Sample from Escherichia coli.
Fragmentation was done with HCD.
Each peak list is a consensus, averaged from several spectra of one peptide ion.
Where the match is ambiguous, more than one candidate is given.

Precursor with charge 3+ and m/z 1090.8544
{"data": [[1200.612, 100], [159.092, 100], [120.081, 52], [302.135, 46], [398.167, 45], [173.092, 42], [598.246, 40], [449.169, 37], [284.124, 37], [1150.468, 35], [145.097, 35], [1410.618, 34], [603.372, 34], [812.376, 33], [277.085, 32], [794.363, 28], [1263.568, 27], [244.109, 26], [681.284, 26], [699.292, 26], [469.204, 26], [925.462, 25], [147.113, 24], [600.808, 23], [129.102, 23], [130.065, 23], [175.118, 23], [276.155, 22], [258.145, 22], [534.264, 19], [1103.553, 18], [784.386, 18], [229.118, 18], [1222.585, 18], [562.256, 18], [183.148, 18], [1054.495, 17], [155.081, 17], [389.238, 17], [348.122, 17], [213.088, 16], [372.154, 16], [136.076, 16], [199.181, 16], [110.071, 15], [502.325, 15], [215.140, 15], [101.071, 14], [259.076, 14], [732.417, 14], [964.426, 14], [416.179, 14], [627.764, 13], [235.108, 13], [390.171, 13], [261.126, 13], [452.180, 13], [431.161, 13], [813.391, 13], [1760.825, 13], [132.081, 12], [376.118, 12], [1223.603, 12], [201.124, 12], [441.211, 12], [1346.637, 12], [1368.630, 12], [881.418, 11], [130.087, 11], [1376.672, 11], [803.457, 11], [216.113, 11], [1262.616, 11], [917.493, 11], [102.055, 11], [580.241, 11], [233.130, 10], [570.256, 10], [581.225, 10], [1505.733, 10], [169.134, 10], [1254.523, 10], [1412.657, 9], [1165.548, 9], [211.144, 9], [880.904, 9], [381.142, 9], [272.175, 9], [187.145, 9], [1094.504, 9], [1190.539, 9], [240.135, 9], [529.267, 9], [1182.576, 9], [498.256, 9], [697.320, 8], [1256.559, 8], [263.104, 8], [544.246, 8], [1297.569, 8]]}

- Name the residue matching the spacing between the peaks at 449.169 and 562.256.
  That is a gap of 113.087, so it matches leucine or isoleucine (L/I) (residue mass 113.084).

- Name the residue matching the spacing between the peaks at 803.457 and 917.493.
  The spacing comes out at 114.036. That corresponds to asparagine (N), residue mass 114.043.

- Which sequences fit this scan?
  TAEM(ox)LLGEQENVGWIDFVPGENAETLIEK and a sodium ion in place of a proton (+21.982 Da), position not fixed by the fragments
Confidence in the match: 0.99
Lower-ranked matches: -

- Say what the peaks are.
  147.113 is y1 | 276.155 is y2 | 389.238 is y3 | 502.325 is y4 | 603.372 is y5 | 732.417 is y6 | 803.457 is y7 | 917.493 is y8 | 1103.553 is y10 | 1200.612 is y11 | 600.808 is y11++ | 173.092 is b2 | 302.135 is b3 | 449.169 is b4 | 562.256 is b5 | 1254.523 is b11 | 1410.618 is b13 | 129.102 is y1-H2O | 130.087 is y1-NH3 | 258.145 is y2-H2O | 130.065 is y2-NH3++ | 1346.637 is y24-NH3++ | 155.081 is b2-H2O | 284.124 is b3-H2O | 431.161 is b4-H2O | 498.256 is b5-CH4SO | 544.246 is b5-H2O | 925.462 is b9-CH4SO | 1190.539 is b11-CH4SO | 1760.825 is b16-CH4SO | 145.097 is a2 | 534.264 is a5 | 187.145 is int. TL-CO | 201.124 is int. ID-CO | 215.140 is int. TL | 216.113 is int. GW-CO | 229.118 is int. ID | 233.130 is int. M(ox)L-CO | 235.108 is int. DF-CO | 244.109 is int. GW | 259.076 is int. EM(ox)-H2O | 261.126 is int. M(ox)L | 263.104 is int. DF | 277.085 is int. EM(ox) | 348.122 is int. AEM(ox) | 372.154 is int. GENA | 390.171 is int. EM(ox)L | 398.167 is int. PGEN | 416.179 is int. NAET | 469.204 is int. PGENA | 598.246 is int. PGENAE | 101.071 is Q immonium | 102.055 is E immonium | 120.081 is F immonium | 159.092 is W immonium

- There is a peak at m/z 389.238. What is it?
  The annotation at m/z 389.238 is y3, which stands for the last 3 residues (IEK), charge 1+.

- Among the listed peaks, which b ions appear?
  b2, b3, b4, b5, b11 and b13.

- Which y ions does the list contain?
  y1, y2, y3, y4, y5, y6, y7, y8, y10 and y11.

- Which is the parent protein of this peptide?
  PTS system mannose-specific EIIAB component (manX, P69797), residues 20 to 48.